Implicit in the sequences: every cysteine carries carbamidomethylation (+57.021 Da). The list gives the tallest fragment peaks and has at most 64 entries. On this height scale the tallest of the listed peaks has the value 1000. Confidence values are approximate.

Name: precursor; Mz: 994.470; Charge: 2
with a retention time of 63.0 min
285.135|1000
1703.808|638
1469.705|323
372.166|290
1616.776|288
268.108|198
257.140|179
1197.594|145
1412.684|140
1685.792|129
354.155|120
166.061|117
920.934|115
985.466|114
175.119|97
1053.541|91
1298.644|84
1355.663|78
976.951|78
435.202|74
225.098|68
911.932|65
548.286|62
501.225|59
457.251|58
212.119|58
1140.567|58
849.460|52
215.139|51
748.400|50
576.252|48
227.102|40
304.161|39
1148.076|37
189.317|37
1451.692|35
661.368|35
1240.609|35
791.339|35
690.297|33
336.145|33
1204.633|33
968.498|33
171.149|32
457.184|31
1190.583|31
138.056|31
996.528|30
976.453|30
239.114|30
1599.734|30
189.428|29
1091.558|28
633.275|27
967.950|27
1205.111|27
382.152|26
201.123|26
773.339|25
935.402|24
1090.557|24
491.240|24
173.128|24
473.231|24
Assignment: FHSFGGGTGSGFTSLLMER (confidence 99%)
PTMs: none | Calculated mass: 1986.9258 Da | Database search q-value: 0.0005 | Precursor neutral mass: 1986.925 Da | Stretches of unproven order: F12-T13
Labelled peaks: 173.13 = internal SL-CO, 175.12 = y1, 201.12 = internal SL, 225.10 = internal HS, 257.14 = a2, 285.14 = b2, 304.16 = y2, 354.16 = b3-H2O, 372.17 = b3, 435.20 = y3, 501.23 = b4-H2O, 548.29 = y4, 576.25 = b5, 633.28 = b6, 661.37 = y5, 690.30 = b7, 748.40 = y6, 773.34 = b8-H2O, 791.34 = b8, 911.93 = y18-H2O++, 920.93 = y18++, 935.40 = b10, 985.47 = parent-H2O++, 996.53 = y8, 1053.54 = y9, 1140.57 = y10, 1197.59 = y11, 1298.64 = y12, 1355.66 = y13, 1412.68 = y14, 1451.69 = y15-H2O, 1469.71 = y15, 1599.73 = y16-NH3, 1616.78 = y16, 1685.79 = y17-H2O, 1703.81 = y17

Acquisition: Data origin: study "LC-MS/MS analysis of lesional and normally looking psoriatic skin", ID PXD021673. Origin (species): Homo sapiens. The sample: material: healthy skin; clinical group: healthy volunteer. Proteolysis: trypsin. Fragment spectra were generated by HCD and measured on Q Exactive.